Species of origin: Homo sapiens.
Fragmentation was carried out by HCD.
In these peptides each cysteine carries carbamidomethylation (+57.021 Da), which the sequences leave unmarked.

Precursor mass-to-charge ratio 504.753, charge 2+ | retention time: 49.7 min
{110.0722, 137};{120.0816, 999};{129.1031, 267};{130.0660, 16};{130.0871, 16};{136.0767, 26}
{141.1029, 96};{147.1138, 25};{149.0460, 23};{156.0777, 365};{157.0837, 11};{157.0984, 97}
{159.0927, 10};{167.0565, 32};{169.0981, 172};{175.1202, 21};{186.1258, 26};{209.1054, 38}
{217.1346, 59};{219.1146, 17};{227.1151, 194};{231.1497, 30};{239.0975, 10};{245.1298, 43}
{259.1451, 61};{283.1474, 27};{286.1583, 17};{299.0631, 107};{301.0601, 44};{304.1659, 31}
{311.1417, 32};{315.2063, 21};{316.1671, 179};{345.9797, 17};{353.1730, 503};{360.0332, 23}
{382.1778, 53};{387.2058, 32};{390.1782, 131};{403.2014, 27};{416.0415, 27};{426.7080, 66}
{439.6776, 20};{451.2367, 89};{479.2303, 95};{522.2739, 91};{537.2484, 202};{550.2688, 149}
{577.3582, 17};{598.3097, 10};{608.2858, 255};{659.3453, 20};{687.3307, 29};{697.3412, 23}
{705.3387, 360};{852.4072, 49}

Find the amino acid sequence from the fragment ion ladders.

Precursor m/z = 504.753, charge = 2+, neutral mass = 1007.491 Da.

y series | from C-terminus | start H2O + H+ (19.018):
y1 156.0777: +137.0599 = H
y2 227.1151: +71.0374 = A
y3 390.1782: +163.0631 = Y
y4 537.2484: +147.0702 = F
y5 608.2858: +71.0374 = A
y6 705.3387: +97.0529 = P
y7 852.4072: +147.0685 = F
Remainder from the last y ion to MH+: 156.09 = maybe R, or G + V; order not shown

In the b series, reading runs from the N-terminus and begins at a proton (1.007):
b 157.0984: +156.0911 = maybe R, or G + V; order not shown
b 304.1659: +147.0675 = F

The steps fix [156.0911]FPAFYAH, where a mass stands for residues that they leave open.

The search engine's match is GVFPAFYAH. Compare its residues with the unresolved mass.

The gap of 156.0911 is GV, calculated 156.090.
Total: 1007.487 Da calculated, 1007.491 Da from the precursor.

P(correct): 99%
Fragment ions: 156.0777 is y1 +H, 227.1151 is y2 +A, 390.1782 is y3 +Y, 537.2484 is y4 +F, 608.2858 is y5 +A, 705.3387 is y6 +P, 353.1730 is y6++, 852.4072 is y7 +F, 426.7080 is y7++, 157.0984 is b2 +GV, 304.1659 is b3 +F, 209.1054 is y2-H2O, 286.1583 is b3-H2O, 129.1031 is a2, 141.1029 is internal PA-CO, 169.0981 is internal PA, 217.1346 is internal FP-CO, 219.1146 is internal AF, 245.1298 is internal FP, 283.1474 is internal FY-CO, 311.1417 is internal FY, 316.1671 is internal FPA, 382.1778 is internal AFY, 479.2303 is internal PAFY, 550.2688 is internal PAFYA, 110.0722 is immonium H, 120.0816 is immonium F, 136.0767 is immonium Y